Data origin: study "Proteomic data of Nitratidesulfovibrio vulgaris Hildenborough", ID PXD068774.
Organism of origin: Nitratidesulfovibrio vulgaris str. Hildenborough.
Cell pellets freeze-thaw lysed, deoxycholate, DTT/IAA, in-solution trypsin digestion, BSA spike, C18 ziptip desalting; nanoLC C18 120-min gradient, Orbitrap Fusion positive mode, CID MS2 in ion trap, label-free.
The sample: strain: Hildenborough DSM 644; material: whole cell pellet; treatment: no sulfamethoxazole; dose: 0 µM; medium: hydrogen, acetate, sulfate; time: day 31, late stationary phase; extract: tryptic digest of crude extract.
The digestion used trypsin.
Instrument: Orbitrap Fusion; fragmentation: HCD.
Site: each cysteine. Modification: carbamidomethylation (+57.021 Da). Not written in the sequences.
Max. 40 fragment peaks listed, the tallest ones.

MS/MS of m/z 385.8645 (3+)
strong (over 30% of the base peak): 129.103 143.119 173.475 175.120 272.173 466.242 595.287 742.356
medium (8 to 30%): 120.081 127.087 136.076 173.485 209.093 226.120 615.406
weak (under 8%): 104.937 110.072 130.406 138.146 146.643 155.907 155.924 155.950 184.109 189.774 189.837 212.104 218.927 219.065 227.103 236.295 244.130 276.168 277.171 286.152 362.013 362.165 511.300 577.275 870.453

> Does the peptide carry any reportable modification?
Negative.

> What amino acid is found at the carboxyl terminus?
Arginine (R).

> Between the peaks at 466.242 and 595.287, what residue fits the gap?
The observed gap, 129.045, agrees with the residue mass of glutamate (E), 129.043.

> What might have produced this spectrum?
1. AVDKFEYQR: 99%

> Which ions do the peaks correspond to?
120.081 (immonium F), 136.076 (immonium Y), 143.119 (a2), 175.120 (y1), 244.130 (internal DK), 286.152 (y2-NH3), 466.242 (y3), 577.275 (y4-H2O), 595.287 (y4), 742.356 (y5), 870.453 (y6)

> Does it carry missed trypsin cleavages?
The chain stayed uncut after K4, which makes 1.